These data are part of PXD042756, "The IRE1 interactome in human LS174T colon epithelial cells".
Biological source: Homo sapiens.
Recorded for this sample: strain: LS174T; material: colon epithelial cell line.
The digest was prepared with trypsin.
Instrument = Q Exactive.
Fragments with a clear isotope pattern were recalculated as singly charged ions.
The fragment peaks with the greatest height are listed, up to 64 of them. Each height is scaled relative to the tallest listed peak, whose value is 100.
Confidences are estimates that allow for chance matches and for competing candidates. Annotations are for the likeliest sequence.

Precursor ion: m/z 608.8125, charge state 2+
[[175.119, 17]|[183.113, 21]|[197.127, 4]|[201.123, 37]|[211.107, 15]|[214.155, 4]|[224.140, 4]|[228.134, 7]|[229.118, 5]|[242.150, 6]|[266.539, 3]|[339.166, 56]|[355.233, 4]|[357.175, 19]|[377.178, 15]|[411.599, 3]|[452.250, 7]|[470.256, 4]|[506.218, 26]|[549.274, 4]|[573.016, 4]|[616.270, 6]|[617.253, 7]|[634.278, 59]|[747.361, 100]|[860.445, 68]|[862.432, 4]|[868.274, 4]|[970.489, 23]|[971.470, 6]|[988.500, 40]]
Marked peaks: 175.119 [y1]; 377.178 [y3]; 506.218 [y4]; 634.278 [y5]; 747.361 [y6]; 860.445 [y7]; 988.500 [y8]; 229.118 [b2]; 357.175 [b3]; 470.256 [b4]; 616.270 [y5-H2O]; 617.253 [y5-NH3]; 970.489 [y8-H2O]; 971.470 [y8-NH3]; 211.107 [b2-H2O]; 339.166 [b3-H2O]; 452.250 [b4-H2O]; 201.123 [a2]; 214.155 [internal QL-CO]; 228.134 [internal VQ]; 242.150 [internal QL]; 355.233 [internal QLL]
Top candidate: EVQLLQESDR [99%]
PTMs: none; Formula: C50H85N15O20; Theoretical neutral mass: 1215.6095 Da; Share of listed intensity explained: 92%; Bonds covered: 7 of 9; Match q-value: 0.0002; Protein: Serine/threonine-protein kinase/endoribonuclease IRE2 (ERN2, Q76MJ5); Residues: 561-570; Protein's organism: Homo sapiens; Neutral mass: 1215.610 Da